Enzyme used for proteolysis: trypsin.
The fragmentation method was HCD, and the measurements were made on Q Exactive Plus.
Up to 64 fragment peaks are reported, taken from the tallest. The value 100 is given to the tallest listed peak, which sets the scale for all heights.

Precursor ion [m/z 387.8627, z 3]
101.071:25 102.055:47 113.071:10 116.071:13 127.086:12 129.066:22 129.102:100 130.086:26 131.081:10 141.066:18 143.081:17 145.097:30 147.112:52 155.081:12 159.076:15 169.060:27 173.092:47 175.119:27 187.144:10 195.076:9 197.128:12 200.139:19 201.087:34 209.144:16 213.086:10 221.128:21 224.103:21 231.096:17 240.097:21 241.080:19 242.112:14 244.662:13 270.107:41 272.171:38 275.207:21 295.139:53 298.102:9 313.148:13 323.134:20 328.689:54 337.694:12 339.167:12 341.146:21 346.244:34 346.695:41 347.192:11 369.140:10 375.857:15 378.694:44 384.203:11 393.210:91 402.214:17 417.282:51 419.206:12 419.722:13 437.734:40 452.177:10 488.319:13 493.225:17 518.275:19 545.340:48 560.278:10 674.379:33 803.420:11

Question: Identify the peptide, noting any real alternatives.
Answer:
  EGTAEEGAAAKK (confidence 99%)

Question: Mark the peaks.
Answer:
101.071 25 int GA-28
102.055 47 a1
113.071 10 unassigned
116.071 13 unassigned
127.086 12 unassigned
129.066 22 int GA
129.102 100 y1-18
130.086 26 y1-17
131.081 10 unassigned
141.066 18 unassigned
143.081 17 int AA
145.097 30 int TA-28
147.112 52 y1
155.081 12 int TA-18
159.076 15 a2
169.060 27 b2-18
173.092 47 int TA
175.119 27 unassigned
187.144 10 unassigned
195.076 9 unassigned
197.128 12 unassigned
200.139 19 int AK
201.087 34 int AE
209.144 16 y4(2+)
213.086 10 unassigned
221.128 21 unassigned
224.103 21 unassigned
231.096 17 unassigned
240.097 21 unassigned
241.080 19 unassigned
242.112 14 unassigned
244.662 13 y5(2+)
270.107 41 b3-18
272.171 38 unassigned
275.207 21 y2
295.139 53 unassigned
298.102 9 unassigned
313.148 13 unassigned
323.134 20 unassigned
328.689 54 y7-18(2+)
337.694 12 y7(2+)
339.167 12 unassigned
341.146 21 b4-18
346.244 34 y3
346.695 41 unassigned
347.192 11 unassigned
369.140 10 unassigned
375.857 15 unassigned
378.694 44 unassigned
384.203 11 unassigned
393.210 91 y8-18(2+)
402.214 17 y8(2+)
417.282 51 y4
419.206 12 unassigned
419.722 13 unassigned
437.734 40 y9(2+)
452.177 10 unassigned
488.319 13 y5
493.225 17 unassigned
518.275 19 unassigned
545.340 48 y6
560.278 10 unassigned
674.379 33 y7
803.420 11 y8

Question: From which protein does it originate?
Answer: DUF4005 domain-containing protein (AXG93_1062s1190, A0A176W4N4), residues 31 to 42 (other genes whose proteins hold it: 1).

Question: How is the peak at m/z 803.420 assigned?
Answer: m/z 803.420 is labelled y8, which refers to the last 8 residues (EEGAAAKK), charge 1+.